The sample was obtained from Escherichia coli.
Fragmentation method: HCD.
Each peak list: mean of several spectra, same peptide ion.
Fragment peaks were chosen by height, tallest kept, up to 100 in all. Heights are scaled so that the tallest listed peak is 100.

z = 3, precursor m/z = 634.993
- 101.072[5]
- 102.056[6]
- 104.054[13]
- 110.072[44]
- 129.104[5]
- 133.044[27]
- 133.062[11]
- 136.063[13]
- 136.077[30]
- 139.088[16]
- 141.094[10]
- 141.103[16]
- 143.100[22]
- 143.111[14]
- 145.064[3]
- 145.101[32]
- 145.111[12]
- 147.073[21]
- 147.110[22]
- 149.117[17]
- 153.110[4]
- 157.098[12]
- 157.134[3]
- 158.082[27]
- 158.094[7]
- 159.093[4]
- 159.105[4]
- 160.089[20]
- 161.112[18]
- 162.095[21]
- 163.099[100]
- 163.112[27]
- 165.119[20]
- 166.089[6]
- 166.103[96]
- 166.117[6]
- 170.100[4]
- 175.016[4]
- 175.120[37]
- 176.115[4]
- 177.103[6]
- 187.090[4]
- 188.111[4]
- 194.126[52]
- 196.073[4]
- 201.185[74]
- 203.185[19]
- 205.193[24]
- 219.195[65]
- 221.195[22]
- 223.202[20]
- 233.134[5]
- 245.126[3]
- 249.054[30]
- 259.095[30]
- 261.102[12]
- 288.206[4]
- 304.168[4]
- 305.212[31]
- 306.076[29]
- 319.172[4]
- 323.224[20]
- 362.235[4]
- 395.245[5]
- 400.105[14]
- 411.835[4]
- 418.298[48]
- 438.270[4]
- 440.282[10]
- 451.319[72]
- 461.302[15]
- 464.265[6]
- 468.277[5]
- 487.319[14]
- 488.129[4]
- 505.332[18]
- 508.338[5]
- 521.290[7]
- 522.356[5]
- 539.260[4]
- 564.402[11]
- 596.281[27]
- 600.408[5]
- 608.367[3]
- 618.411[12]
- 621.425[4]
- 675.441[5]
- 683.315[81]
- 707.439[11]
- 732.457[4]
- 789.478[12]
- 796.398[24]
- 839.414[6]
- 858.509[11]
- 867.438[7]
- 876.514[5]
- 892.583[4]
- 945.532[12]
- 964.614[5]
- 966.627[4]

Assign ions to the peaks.
175.120: y1, 319.172: y3, 160.089: y3(2+), 539.260: y5, 596.281: y6, 683.315: y7, 796.398: y8, 867.438: y9, 418.298: b1, 505.332: b2, 618.411: b3, 675.441: b4, 732.457: b5, 789.478: b6, 876.514: b7, 158.094: y1-NH3, 245.126: y2-NH3, 487.319: b2-H2O, 600.408: b3-H2O, 858.509: b7-H2O, 133.044: imm. C(cam), 136.077: imm. Y, 305.212: intact tag

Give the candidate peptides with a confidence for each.
(itraq8)-ISIGGGSC(cam)AISGGYGSR - 0.99

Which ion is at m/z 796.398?
The ion y8 accounts for m/z 796.398: the last 8 residues (ISGGYGSR), charge 1+.